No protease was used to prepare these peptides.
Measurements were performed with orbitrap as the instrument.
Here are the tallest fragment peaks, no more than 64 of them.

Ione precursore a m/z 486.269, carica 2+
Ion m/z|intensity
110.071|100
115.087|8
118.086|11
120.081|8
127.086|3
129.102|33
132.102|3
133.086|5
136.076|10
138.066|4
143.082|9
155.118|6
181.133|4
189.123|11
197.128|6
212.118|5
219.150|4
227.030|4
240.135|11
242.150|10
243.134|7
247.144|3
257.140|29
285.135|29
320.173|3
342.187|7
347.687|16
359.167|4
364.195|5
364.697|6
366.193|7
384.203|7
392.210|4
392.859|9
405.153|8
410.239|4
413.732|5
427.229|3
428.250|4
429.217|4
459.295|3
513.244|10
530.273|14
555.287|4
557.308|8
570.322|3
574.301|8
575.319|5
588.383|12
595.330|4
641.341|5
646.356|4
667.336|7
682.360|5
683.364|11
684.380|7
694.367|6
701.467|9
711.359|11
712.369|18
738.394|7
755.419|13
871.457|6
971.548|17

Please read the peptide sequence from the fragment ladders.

Converting the precursor at m/z 486.269 (2+) to neutral mass gives 970.523 Da.

y ions in order from the C-terminus, measured from water plus a proton (19.018):
y1 118.086: +99.068 = V
y2 189.123: +71.037 = A
y? 459.295: +270.172 = a gap that this step does not resolve
From the last y ion to the whole peptide (MH+): 512.24 = a gap that this step does not resolve

The b ladder begins at 1.007 (a proton) and is read from the N-terminus:
b2 285.135: +284.128 = maybe F + H; order not shown
b3 384.203: +99.068 = V
b4 513.244: +129.041 = E
b5 641.341: +128.097 = K

Across the two ladders, b 641.341 to the complement of y 189.123: 142.07 = possibly A + A

Together the steps give [gap 284.128]VEK[gap 142.07]AV, with each open stretch written as its mass.

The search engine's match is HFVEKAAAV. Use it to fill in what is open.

HF weighs 284.127, for the gap of 284.128.
AA weighs 142.074, for the gap of 142.07.
Its calculated mass is 970.524 Da, and the precursor gives 970.523.

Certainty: very high, 99%
Labelled peaks:
* 110.071 = imm(H)
* 285.135 = b2
* 257.140 = a2
* 347.687 = b6-18^2
* 189.123 = y2
* 118.086 = y1
* 513.244 = b4
* 242.150 = y3-18
* 143.082 = int(AA)
* 115.087 = int(AA-28)
* 120.081 = imm(F)
* 366.193 = b3-18
* 384.203 = b3
* 694.367 = b6-18
* 641.341 = b5
* 428.250 = int(VEKA)
* 392.210 = b7^2
* 219.150 = int(FV-28)
* 570.322 = y6-18
* 459.295 = y5
* 247.144 = int(FV)